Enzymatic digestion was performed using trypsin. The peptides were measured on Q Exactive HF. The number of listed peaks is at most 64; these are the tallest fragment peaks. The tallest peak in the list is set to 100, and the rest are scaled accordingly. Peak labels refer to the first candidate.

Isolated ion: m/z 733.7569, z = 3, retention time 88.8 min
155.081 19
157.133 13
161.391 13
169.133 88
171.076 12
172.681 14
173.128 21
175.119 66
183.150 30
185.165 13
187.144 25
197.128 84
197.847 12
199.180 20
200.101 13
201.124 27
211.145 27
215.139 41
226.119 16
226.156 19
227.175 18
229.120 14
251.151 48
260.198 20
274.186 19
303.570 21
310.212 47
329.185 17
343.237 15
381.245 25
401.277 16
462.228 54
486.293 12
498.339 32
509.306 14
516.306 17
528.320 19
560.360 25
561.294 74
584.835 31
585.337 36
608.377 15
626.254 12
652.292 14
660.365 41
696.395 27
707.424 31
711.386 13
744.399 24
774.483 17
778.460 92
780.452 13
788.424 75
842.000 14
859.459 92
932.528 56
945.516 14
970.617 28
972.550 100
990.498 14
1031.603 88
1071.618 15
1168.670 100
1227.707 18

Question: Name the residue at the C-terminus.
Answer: R, that is, arginine.

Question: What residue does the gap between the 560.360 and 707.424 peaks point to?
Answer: Here the gap is 147.064, a match for phenylalanine (F) with its residue mass of 147.068.

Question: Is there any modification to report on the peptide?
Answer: No modifications to list.

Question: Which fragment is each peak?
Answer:
* 175.119 = y1 +R
* 462.228 = y4 +GTE
* 561.294 = y5 +V
* 660.365 = y6 +V
* 788.424 = y7 +Q
* 859.459 = y8 +A
* 972.550 = y9 +I
* 1071.618 = y10 +V
* 1168.670 = y11 +P
* 584.835 = y11++
* 251.151 = b2 +LH
* 560.360 = b5 +PLV
* 707.424 = b6 +F
* 778.460 = b7 +A
* 932.528 = b9 +PG
* 1031.603 = b10 +V
* 516.306 = b10++
* 1227.707 = b12 +PV
* 155.081 = int PG
* 169.133 = int VP-CO
* 183.150 = int PL-CO
* 197.128 = int VP
* 200.101 = int AQ
* 211.145 = int PL
* 226.119 = int APG
* 310.212 = int PLV
* 509.306 = int PVIAQ
* 528.320 = int PLVFA
* 608.377 = int PVIAQV
* 585.337 = y11++ 13C

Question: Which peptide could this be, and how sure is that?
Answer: LHPLVFAPGVPVIAQVVGTER, firm, 99%